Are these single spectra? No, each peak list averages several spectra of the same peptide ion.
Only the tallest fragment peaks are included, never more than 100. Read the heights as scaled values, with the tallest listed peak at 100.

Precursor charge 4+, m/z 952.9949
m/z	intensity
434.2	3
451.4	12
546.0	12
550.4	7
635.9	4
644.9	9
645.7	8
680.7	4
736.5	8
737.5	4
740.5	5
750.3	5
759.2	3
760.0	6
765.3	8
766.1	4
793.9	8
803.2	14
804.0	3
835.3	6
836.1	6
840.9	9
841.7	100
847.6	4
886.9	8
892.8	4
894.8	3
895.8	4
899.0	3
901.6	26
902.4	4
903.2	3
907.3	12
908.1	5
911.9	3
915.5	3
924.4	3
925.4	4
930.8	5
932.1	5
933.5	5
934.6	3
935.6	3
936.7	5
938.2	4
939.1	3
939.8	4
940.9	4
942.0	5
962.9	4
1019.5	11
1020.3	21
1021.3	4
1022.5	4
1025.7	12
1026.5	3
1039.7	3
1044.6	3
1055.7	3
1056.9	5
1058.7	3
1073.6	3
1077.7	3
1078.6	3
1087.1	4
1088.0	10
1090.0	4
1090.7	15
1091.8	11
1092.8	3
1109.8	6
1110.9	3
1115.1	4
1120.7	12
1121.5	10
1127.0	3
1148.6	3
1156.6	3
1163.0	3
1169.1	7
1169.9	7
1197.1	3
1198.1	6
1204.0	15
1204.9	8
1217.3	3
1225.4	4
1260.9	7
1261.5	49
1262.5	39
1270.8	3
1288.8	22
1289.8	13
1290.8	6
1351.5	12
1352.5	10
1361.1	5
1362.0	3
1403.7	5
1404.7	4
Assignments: 451.4 y1, 550.4 y2, 736.5 y3, 1090.7 y6, 546.0 y6++, 1288.8 y8, 644.9 y8++, 1204.0 b20++, 803.2 b20+++, 1261.5 b21++, 907.3 b23+++, 1351.5 b23-H2O++, 765.3 b19+++ or y18-H2O+++, 1019.5 b16++ or b26-H2O+++, 737.5 y3 M+1, 1091.8 y6 M+1, 1289.8 y8 M+1
Match: [iTRAQ8plex]-EAPEGSFILLHGC[Carbamidomethyl]AHNPTGIDPTPEQWVK[iTRAQ8plex]
How sure: near certain, 99%
Not ruled out: none
Theoretical neutral mass: 3807.9504 Da; Cleavages seen: 6 of 28; Protein match: Aspartate aminotransferase, chloroplastic (ASP5, P46248); Organism: Arabidopsis thaliana

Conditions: This sample is of Arabidopsis thaliana origin. Peptides were fragmented with CID. Expect fragment mass errors of up to 0.5 m/z.